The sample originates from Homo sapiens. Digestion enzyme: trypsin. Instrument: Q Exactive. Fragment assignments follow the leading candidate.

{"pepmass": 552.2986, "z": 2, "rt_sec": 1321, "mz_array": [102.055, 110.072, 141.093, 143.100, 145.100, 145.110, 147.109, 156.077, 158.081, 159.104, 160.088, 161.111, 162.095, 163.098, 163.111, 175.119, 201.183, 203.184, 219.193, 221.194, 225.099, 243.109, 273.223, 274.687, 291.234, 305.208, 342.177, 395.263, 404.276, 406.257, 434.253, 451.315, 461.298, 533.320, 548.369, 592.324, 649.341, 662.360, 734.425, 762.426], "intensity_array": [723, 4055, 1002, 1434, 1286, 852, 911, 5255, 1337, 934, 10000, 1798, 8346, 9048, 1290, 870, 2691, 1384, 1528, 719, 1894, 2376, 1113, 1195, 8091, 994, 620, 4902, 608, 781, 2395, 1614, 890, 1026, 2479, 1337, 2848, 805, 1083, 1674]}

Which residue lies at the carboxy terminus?
Histidine (H)

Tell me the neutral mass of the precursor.
1102.583 Da [(m/z − 1.00728) × 2].

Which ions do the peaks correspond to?
110.072 imm H | 156.077 y1 | 225.099 y2-H2O | 243.109 y2 | 342.177 y3 | 406.257 b1 | 592.324 b3 | 649.341 b4 | 762.426 b5

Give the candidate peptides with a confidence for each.
[iTRAQ8plex]-TADGIVSH
Assignment confidence: 99%
Other candidates: none found

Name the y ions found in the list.
y1, y2 and y3.